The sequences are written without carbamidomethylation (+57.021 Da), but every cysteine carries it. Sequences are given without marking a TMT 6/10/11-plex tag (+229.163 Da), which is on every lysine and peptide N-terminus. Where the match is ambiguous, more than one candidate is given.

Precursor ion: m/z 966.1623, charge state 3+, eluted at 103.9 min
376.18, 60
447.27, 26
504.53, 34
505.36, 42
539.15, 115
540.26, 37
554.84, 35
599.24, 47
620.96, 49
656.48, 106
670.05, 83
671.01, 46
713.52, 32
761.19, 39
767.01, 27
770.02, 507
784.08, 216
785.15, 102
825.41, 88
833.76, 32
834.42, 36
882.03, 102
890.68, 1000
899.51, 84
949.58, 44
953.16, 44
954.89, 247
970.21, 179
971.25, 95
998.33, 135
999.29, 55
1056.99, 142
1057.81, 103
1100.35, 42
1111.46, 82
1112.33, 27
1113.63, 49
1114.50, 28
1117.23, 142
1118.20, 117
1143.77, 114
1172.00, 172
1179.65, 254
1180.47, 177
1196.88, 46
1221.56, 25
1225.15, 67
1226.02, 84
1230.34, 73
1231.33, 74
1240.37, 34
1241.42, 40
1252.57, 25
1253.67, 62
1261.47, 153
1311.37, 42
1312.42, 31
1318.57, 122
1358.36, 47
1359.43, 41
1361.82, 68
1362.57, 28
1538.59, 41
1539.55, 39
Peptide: QQISNVVNQANLQLFWNMYNSR [0.99]
Modifications: only the fixed ones | Elemental formula: C125[13C]4H199N36[15N]O37S | Theoretical neutral mass: 2895.4653 Da | Bond coverage: 12 of 21 | Protein match: Protein NDRG4 (Ndrg4, Q8BTG7) | Protein positions: 187-208 | Observed mass: 2895.465 Da
Peak assignments: 539.15 (y4), 540.26 (y4 13C), 599.24 (b3), 670.05 (y5), 671.01 (y5 13C), 767.01 (y6-NH3), 770.02 (b12^2), 784.08 (y6), 785.15 (y6 13C), 833.76 (b13^2), 890.68 (b14^2), 953.16 (y7-NH3), 954.89 (b15-H2O^2), 970.21 (y7), 971.25 (y7 13C), 998.33 (b7), 1056.99 (b16^2), 1117.23 (y8), 1118.20 (y8 13C), 1179.65 (b18^2), 1196.88 (y20-H2O^2), 1230.34 (y9), 1240.37 (b9), 1311.37 (b10), 1312.42 (b10 13C), 1318.57 (b20^2), 1358.36 (y10), 1359.43 (y10 13C), 1538.59 (b12), 1539.55 (b12 13C)

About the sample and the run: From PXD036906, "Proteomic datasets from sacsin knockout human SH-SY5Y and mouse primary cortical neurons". The material is from Mus musculus. Protease for the digest: trypsin. The data were collected using CID fragmentation. MS2 resolution: low (0.5 m/z tolerance).